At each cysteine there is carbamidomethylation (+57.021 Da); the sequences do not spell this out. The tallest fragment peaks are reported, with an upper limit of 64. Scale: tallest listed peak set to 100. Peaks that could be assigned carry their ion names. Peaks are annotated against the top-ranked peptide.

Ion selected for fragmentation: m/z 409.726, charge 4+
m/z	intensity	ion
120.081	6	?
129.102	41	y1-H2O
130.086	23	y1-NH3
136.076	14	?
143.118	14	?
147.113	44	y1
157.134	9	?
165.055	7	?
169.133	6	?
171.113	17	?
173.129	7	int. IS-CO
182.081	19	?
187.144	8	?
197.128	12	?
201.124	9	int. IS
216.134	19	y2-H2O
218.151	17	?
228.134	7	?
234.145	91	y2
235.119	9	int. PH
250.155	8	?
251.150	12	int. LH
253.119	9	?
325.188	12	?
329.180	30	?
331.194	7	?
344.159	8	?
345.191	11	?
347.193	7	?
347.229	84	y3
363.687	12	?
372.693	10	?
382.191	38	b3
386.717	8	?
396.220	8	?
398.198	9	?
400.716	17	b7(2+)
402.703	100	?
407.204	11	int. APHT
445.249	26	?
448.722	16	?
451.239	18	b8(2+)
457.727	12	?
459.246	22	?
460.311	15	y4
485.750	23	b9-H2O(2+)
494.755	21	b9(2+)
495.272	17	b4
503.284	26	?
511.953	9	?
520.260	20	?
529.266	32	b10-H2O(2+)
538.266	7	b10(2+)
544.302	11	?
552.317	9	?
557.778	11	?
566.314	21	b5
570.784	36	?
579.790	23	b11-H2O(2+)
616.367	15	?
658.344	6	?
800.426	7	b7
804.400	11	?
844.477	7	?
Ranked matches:
* MLHLAPHTSSTIISK, high
PTMs: none
Formula: C72H122N20O21S
Calculated mass: 1634.8814 Da
Bonds covered: 11 of 14
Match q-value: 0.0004
Precursor neutral mass: 1634.875 Da

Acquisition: Cleaved with trypsin. Instrument: Q Exactive; fragmentation: HCD.